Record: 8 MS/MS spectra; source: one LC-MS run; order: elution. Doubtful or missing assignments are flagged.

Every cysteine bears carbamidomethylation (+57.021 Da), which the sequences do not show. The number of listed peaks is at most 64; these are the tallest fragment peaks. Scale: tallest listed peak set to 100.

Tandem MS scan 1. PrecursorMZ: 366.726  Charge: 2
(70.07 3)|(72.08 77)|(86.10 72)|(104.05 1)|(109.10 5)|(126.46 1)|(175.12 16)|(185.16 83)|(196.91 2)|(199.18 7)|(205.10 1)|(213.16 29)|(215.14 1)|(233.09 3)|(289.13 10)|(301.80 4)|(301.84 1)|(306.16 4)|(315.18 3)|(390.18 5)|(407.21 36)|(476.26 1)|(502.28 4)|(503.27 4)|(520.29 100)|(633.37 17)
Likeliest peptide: none found
Observed mass: 731.437 Da

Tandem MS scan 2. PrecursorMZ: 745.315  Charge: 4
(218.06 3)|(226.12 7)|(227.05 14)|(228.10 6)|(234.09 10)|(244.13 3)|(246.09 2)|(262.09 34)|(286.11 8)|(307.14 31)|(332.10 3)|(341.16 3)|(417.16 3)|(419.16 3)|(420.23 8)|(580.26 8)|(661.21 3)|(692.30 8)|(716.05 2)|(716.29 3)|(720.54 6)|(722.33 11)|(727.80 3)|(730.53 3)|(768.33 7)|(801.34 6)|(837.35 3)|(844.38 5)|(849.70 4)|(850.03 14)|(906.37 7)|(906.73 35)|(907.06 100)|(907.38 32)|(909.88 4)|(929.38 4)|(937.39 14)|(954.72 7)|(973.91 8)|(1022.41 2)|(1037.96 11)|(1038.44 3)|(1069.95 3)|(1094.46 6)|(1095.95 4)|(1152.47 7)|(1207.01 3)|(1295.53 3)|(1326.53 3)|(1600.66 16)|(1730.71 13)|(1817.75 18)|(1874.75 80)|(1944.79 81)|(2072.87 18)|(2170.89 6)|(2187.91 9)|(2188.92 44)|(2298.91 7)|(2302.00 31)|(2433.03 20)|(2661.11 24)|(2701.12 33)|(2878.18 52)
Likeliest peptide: TCGNNMLDKAGSEFQCGRDDAACLCK (0.90)
PTMs: only the fixed ones
Cleavages seen: 12 of 25
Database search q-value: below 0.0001
Observed mass: 2977.231 Da
Stretches of unproven order: T1-C2, G3-L7, G11-E13, F14-C16, G17-D19, C25-K26
Fragment assignments: a2 at 234.09, b2 at 262.09, internal GNN at 286.11, y2 at 307.14, internal CGN at 332.10, internal GNNM at 417.16, y3 at 420.23, y4 at 580.26, b6-NH3 at 661.21, y6 at 722.33, y7 at 837.35, y24+++ at 906.37, b16++ at 907.38, y16++ at 937.39, y19++ at 1094.46, y13 at 1600.66, y17 at 1944.79, y18 at 2072.87, y19-NH3 at 2170.89, y19 at 2187.91

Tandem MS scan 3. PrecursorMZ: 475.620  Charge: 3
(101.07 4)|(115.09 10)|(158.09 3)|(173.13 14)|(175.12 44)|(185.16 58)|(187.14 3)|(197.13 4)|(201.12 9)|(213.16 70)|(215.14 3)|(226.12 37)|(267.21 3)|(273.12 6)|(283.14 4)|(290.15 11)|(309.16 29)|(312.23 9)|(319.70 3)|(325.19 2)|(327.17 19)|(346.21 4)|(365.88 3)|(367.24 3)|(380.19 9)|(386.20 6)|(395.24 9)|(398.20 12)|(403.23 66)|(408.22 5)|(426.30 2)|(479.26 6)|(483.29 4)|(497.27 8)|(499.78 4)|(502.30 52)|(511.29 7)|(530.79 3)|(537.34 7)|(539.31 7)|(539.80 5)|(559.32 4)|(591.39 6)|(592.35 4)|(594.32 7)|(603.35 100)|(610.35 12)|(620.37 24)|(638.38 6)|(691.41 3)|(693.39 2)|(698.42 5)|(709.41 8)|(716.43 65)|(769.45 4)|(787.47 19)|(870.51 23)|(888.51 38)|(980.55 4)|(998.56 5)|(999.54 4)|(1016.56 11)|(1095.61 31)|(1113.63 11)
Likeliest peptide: VLVPQTALTVIDR (0.99)
PTMs: none
Cleavages seen: 10 of 12
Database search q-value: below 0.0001
Observed mass: 1423.838 Da
Stretches of unproven order: V1-L2, P4-Q5
Fragment assignments: immonium Q at 101.07, y1-NH3 at 158.09, internal TV-CO at 173.13, y1 at 175.12, a2 at 185.16, internal LT-CO at 187.14, internal VP at 197.13, internal TV at 201.12, b2 at 213.16, internal LT at 215.14, internal PQ at 226.12, y2-NH3 at 273.12, y2 at 290.15, internal PQT-H2O at 309.16, b3 at 312.23, internal VPQ at 325.19, internal PQT at 327.17, y3-NH3 at 386.20, internal PQTA at 398.20, y3 at 403.23, y9-H2O++ at 499.78, y4 at 502.30, internal PQTAL at 511.29, b5 at 537.34, y5 at 603.35, b6-H2O at 620.37, b6 at 638.38, b7-H2O at 691.41, y6-H2O at 698.42, y6 at 716.43, y7-H2O at 769.45, y7 at 787.47, y8-H2O at 870.51, y8 at 888.51, y9-H2O at 998.56, y9-NH3 at 999.54, y10-H2O at 1095.61, y10 at 1113.63

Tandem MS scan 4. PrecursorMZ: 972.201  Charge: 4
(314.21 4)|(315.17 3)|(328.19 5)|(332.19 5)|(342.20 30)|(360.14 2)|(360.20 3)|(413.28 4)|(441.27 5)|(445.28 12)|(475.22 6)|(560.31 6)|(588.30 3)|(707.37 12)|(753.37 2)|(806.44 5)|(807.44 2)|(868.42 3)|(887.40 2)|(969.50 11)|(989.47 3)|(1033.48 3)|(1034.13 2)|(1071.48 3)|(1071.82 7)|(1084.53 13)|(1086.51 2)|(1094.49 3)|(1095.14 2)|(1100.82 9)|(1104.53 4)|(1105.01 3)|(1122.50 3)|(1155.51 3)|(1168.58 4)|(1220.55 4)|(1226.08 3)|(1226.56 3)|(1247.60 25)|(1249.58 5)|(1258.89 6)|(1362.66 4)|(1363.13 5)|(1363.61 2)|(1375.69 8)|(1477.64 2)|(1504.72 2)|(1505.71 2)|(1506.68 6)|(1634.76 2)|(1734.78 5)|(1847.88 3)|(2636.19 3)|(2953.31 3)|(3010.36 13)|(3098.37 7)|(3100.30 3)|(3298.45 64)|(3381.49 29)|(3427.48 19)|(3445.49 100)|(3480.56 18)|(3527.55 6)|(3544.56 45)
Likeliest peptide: IDIVM[+15.9949]SNSGTESWDKTEEITEEKYDYVFDLNAK (0.99)
PTMs: oxidation on M5
Cleavages seen: 17 of 32
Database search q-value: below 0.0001
Observed mass: 3884.775 Da
Stretches of unproven order: I1-I3, S6-S8, T10-S12, W13-E18, I19-E21, N31-K33
Fragment assignments: a3 at 314.21, y3-NH3 at 315.17, internal DIV at 328.19, y3 at 332.19, b3 at 342.20, internal TEE at 360.14, internal IVM[+15.9949] at 360.20, a4 at 413.28, b4 at 441.27, y4 at 445.28, internal DIVM[+15.9949] at 475.22, y5 at 560.31, b5 at 588.30, y6 at 707.37, y7 at 806.44, y8 at 969.50, y9 at 1084.53, y10 at 1247.60, y11 at 1375.69, y12 at 1504.72, y25++ at 1505.71, y15 at 1847.88, y21 at 2636.19, y24 at 2953.31, y25 at 3010.36, y28 at 3298.45, y29-H2O at 3427.48, y29 at 3445.49, y30-NH3 at 3527.55, y30 at 3544.56

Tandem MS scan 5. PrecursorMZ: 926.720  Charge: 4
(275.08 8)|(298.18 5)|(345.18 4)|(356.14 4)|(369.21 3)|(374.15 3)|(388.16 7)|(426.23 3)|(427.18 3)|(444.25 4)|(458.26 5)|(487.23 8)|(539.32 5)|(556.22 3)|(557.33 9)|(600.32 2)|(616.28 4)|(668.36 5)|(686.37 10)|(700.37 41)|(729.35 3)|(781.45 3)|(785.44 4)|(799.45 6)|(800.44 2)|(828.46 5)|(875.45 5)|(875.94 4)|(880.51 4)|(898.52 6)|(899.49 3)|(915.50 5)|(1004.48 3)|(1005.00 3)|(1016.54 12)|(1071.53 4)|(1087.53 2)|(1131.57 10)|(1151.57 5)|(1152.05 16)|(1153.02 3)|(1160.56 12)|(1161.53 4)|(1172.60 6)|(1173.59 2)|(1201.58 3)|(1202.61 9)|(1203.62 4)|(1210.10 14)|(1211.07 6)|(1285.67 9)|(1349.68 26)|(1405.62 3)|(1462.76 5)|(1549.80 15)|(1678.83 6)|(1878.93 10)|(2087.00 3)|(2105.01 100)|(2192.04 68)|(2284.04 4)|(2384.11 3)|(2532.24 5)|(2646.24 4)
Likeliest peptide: ITTAAVELVCNIVQSPEEAESLFADTSKPQAQTR (0.99)
PTMs: only the fixed ones
Cleavages seen: 23 of 33
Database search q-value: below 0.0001
Observed mass: 3702.851 Da
Stretches of unproven order: I1-A5, C10-N11, P29-R34
Fragment assignments: internal CN at 275.08, b3-H2O at 298.18, internal TTAA at 345.18, internal PEE at 356.14, b4-H2O at 369.21, internal VCN at 374.15, internal CNI at 388.16, internal PEEA at 427.18, b5 at 458.26, internal LVCN at 487.23, b6-H2O at 539.32, internal PEEAE at 556.22, b6 at 557.33, b7-H2O at 668.36, b7 at 686.37, y6 at 700.37, b8-H2O at 781.45, b8 at 799.45, y7 at 828.46, y16++ at 875.45, b9-H2O at 880.51, b9 at 898.52, y8 at 915.50, y18++ at 1004.48, y9 at 1016.54, y20-H2O++ at 1087.53, y10 at 1131.57, y21-NH3++ at 1152.05, y21++ at 1160.56, b11 at 1172.60, y22-NH3++ at 1201.58, y11 at 1202.61, y22++ at 1210.10, b12 at 1285.67, y12 at 1349.68, y13 at 1462.76, y14 at 1549.80, y15 at 1678.83, y17 at 1878.93, y19-H2O at 2087.00, y19 at 2105.01, y20 at 2192.04, y23 at 2532.24

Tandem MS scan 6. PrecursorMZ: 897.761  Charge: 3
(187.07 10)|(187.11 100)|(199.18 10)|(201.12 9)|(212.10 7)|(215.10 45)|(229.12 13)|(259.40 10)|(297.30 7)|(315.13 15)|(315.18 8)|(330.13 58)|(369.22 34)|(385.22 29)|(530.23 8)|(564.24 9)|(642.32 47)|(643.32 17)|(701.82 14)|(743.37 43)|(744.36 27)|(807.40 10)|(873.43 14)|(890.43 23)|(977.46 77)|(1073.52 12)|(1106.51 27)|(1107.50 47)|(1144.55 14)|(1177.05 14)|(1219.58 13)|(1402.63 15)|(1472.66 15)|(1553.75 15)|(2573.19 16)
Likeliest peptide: DVDAQVFQHVFDALESFTGAEHTK (0.90)
PTMs: none
Cleavages seen: 9 of 23
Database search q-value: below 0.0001
Observed mass: 2690.261 Da
Stretches of unproven order: D1-V2, A4-A13, G19-E21, H22-K24
Fragment assignments: internal DA at 187.07, a2 at 187.11, b2 at 215.10, internal DAQ at 315.13, b3 at 330.13, y3 at 385.22, y6 at 642.32, y7 at 743.37, y8 at 890.43, y9 at 977.46, y19-NH3++ at 1073.52, y10 at 1106.51, y11 at 1219.58, b13 at 1472.66

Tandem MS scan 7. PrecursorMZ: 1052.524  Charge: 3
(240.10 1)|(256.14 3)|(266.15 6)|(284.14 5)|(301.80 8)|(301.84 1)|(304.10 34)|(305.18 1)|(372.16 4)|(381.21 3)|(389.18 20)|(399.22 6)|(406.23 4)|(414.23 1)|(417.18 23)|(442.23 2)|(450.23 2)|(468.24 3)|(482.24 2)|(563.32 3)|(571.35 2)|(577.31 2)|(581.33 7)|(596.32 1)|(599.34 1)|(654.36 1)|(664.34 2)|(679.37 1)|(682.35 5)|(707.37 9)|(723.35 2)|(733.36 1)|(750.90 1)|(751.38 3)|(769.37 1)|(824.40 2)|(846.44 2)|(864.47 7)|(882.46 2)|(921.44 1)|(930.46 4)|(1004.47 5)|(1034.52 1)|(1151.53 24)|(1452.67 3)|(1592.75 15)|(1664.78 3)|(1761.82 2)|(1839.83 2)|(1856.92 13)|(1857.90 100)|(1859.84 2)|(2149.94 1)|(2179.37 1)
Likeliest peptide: [+42.0106]-M[+15.9949]NIPWPTLSSIPPAPSSGLPTETTTDTTGK (0.90)
PTMs: acetylation on the N-terminus and oxidation on M1
Cleavages seen: 9 of 29
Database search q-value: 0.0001
Observed mass: 3154.550 Da
Stretches of unproven order: M1-N2, P4-I11, P12-A14, P15-L19, P20-E22, T24-D26, T28-K30
Fragment assignments: b2-CH4SO at 240.10, internal PW-CO at 256.14, internal PPA at 266.15, internal PW at 284.14, b2 at 304.10, y3 at 305.18, a3 at 389.18, internal PTLS at 399.22, y4 at 406.23, b3 at 417.18, internal PSSGL at 442.23, b4-CH4SO at 450.23, internal PWPT at 482.24, internal PTLSSI at 599.34, y7 at 723.35, b6-CH4SO at 733.36, y8 at 824.40, y11 at 1151.53, y16 at 1592.75, y19 at 1857.90

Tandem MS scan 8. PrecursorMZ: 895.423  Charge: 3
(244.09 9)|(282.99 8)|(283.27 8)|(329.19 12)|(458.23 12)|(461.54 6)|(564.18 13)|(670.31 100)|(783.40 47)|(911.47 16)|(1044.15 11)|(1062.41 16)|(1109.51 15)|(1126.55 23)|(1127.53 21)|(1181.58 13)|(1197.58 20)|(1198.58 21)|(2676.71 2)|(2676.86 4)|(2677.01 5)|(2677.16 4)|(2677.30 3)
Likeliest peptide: [+42.0106]-MDQM[+15.9949]EQQLAQLLANTQLPDEGPR (0.65); else [+42.0106]-M[+15.9949]DQMEQQLAQLLANTQLPDEGPR (0.25)
Too few site-determining ions to place the modification firmly.
Observed mass: 2683.247 Da
Fragment assignments for the leading candidate: internal DQ at 244.09, y3 at 329.19, y4 at 458.23, b4 at 564.18, y6 at 670.31, y7 at 783.40, y8 at 911.47, b8 at 1062.41, y10-NH3 at 1109.51, y10 at 1126.55, y11 at 1197.58, y21++ at 1198.58

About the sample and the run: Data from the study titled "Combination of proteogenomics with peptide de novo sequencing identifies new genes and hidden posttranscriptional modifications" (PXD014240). Organism(s): Sordaria macrospora. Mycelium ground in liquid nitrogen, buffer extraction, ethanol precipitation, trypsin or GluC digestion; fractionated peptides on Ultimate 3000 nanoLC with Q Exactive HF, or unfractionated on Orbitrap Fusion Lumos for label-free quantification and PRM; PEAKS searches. Recorded for this sample: strain: R19027 (wild type); genotype: wild type; genome: PRJNA391581; material: mycelium; time: 7 days; medium: BMM liquid medium; method: trypsin digestion, pH 8. Protease for the digest: trypsin.